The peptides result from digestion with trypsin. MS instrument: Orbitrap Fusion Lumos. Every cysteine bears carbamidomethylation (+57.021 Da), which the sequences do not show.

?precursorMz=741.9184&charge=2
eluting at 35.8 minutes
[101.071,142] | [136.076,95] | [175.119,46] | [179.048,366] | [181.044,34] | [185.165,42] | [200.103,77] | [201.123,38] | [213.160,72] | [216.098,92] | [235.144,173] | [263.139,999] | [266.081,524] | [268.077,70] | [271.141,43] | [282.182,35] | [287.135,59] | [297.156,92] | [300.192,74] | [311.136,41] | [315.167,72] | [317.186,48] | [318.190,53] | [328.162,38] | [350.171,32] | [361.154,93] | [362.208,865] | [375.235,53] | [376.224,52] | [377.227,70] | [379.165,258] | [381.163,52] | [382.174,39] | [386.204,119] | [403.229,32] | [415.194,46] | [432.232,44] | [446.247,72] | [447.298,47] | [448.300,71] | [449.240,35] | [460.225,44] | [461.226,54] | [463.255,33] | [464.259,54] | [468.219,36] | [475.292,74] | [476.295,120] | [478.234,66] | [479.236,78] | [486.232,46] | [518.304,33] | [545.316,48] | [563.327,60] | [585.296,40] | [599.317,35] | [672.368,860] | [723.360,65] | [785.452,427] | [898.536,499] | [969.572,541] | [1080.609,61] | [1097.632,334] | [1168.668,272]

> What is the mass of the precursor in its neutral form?
Taking the proton mass 1.00728 off the m/z and then multiplying by 2 gives 1481.822 Da.

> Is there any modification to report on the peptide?
None.

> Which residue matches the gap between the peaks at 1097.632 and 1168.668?
Delta = 71.036; match: alanine (A) (residue mass 71.037).

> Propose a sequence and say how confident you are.
VSQAQALLPAEVTR - 0.99

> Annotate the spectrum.
672.37 (y6), 969.57 (y9), 898.54 (y8), 785.45 (y7), 1097.63 (y10), 1168.67 (y11), 101.07 (Imm-Q), 386.20 (b4), 297.16 (b3-H2O), 315.17 (b3), 1080.61 (y10-NH3), 287.14 (internal-SQA), 375.24 (y3), 175.12 (y1), 415.19 (internal-SQAQ), 271.14 (internal-AQA), 585.30 (b6), 328.16 (internal-QAQ), 282.18 (internal-LPA)

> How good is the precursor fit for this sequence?
The m/z calculates to 741.9174, so the error is +1.4 ppm.

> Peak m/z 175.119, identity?
Identity of m/z 175.119: y1 - the last residue (R), charge 1+.

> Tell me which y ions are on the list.
y1, y3, y6, y7, y8, y9, y10 and y11.

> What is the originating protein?
Hydrophobe/amphiphile efflux-1 family RND transporter (CTM46_04675, A0A2D3LJT1), residues 112 to 125; number of other genes with the same peptide: 13.